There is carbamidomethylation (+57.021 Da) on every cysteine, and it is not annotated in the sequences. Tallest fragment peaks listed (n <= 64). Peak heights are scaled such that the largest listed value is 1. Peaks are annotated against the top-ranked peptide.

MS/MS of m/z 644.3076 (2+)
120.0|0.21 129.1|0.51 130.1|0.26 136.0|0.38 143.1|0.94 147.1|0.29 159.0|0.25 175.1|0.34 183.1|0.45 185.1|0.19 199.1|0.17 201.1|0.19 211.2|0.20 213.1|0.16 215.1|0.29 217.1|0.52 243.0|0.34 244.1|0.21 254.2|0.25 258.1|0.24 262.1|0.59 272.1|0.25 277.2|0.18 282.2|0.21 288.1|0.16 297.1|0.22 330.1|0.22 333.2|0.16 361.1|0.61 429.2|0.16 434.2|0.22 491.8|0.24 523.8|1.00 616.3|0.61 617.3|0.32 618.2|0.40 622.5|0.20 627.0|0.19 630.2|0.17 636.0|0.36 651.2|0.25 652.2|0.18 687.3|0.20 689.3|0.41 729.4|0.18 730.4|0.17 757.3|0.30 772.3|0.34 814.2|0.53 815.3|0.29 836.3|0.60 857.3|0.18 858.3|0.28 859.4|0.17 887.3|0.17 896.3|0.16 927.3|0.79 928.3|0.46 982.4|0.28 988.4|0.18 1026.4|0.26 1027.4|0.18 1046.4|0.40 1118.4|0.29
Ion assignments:
- 147.1: y(1) +K
- 651.2: y(5)
- 814.2: y(6) +Y
- 927.3: y(7) +L
- 1026.4: y(8) +V
- 262.1: b(2) +M(+15.99)N
- 361.1: b(3) +V
- 129.1: y(1)-H2O
- 258.1: y(2)-H2O
- 333.2: a(3)
- 136.0: imm(Y)
- 815.3: y(6) iso1
- 928.3: y(7) iso1
- 1027.4: y(8) iso1
Rank 1: M(+15.99)NVLYNNFEK [secure]
Modifications: oxidation on M1
Molecular formula: C57H86N14O18S
Intensity explained: 28%
Bond coverage: 5 of 9
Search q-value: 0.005

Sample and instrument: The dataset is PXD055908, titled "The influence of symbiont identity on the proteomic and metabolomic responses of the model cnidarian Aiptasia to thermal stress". The sample derives from Exaiptasia diaphana. Conditions of this sample: material: host tissue fraction (symbionts removed). The protein sample was treated with trypsin for digestion. MS/MS on Orbitrap Fusion Lumos, fragmentation by HCD. Fragment masses are of low resolution, good to about 0.5 m/z.